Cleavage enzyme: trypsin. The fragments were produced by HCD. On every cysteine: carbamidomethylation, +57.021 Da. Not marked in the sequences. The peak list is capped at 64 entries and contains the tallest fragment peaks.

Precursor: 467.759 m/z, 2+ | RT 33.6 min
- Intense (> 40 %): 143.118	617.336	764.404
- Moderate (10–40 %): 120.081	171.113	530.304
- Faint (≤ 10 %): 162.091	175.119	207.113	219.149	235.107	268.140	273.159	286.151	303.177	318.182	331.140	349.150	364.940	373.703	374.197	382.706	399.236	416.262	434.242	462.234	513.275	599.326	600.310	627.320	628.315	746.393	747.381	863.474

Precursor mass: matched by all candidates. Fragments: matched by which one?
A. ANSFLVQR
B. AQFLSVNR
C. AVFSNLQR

(C)
Matching the b and y ions to the spectrum gives 3 for A, 2 for B and 10 for C.

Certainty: high
Peaks accounted for: 175.119 y1, 303.177 y2, 416.262 y3, 530.304 y4, 617.336 y5, 764.404 y6, 382.706 y6++, 863.474 y7, 171.113 b2, 318.182 b3, 286.151 y2-NH3, 399.236 y3-NH3, 513.275 y4-NH3, 599.326 y5-H2O, 600.310 y5-NH3, 746.393 y6-H2O, 747.381 y6-NH3, 373.703 y6-H2O++, 374.197 y6-NH3++, 143.118 a2, 207.113 internal-FS-CO, 235.107 internal-FS, 331.140 internal-FSN-H2O, 349.150 internal-FSN, 462.234 internal-FSNL, 120.081 Imm-F